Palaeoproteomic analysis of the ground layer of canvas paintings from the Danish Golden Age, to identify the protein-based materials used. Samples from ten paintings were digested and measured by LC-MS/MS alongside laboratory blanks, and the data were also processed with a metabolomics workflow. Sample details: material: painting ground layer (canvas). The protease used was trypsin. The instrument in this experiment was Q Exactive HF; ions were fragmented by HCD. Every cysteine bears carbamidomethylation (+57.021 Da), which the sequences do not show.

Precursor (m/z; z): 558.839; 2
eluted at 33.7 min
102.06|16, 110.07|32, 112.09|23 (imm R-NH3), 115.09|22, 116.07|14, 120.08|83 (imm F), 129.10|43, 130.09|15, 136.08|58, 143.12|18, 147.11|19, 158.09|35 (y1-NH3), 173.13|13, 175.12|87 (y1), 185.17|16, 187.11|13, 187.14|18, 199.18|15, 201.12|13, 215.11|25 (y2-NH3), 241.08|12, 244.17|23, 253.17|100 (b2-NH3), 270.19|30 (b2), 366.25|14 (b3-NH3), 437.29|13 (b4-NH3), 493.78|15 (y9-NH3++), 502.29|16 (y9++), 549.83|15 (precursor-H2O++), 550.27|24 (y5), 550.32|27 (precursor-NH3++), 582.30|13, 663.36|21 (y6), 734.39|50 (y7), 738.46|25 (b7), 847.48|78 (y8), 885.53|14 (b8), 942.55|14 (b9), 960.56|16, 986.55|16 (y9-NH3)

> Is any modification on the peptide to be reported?
None to report.

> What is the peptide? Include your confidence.
IRIAINGFGR (confidence 0.99)

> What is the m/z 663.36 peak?
m/z 663.36 is y6: the last 6 residues (INGFGR), charge 1+.

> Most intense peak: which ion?
Ion: b2-NH3. m/z: 253.17. Corresponds to the first 2 residues (IR), charge 1+ after loss of ammonia.